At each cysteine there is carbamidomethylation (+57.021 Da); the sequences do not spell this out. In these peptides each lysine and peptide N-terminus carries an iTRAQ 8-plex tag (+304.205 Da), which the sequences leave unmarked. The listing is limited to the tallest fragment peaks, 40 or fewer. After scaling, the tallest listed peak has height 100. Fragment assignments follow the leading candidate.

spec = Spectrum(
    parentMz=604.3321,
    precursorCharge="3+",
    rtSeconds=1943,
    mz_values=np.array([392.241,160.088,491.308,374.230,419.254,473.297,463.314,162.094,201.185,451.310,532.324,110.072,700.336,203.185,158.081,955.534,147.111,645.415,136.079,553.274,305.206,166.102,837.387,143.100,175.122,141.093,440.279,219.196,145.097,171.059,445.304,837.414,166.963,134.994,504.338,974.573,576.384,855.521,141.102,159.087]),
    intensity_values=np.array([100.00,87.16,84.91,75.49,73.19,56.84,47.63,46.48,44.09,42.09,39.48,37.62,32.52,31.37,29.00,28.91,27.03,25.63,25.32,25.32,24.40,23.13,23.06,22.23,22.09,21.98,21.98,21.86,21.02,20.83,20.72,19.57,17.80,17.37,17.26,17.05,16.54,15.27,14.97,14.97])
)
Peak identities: 110.072 [immonium H]; 175.122 [y1]; 419.254 [b1]; 504.338 [a2]; 553.274 [y4]; 645.415 [b3]; 700.336 [y5]; 837.387 [y6]; 974.573 [b6]
Assignment: NILLTDHFQYSR, probability 90%
Mods: only the fixed ones; Chemical formula: C75[13C]7H127N22[15N]O23; Calculated monoisotopic mass: 1809.9680 Da; Backbone bonds with an ion: 6 of 11; Protein match: Solute carrier family 35 member E1 (Slc35e1, Q8CD26); Location: 384-395; Organism: Mus musculus; Residues the ladder does not order: L4-D6, Q9-S11

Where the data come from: Material from Mus musculus was analysed. Conditions of this sample: material: cultured fibroblast cells; time: 24 h treatment; medium: DMEM with 10% fetal bovine serum; mixed in run: normal NIH-3T3 and Ras-transformed NIH-3T3 cells treated with vehicle (DMSO), geldanamycin, PU-H71 or pochoxime A. Protease used: trypsin. The instrument was TripleTOF 5600.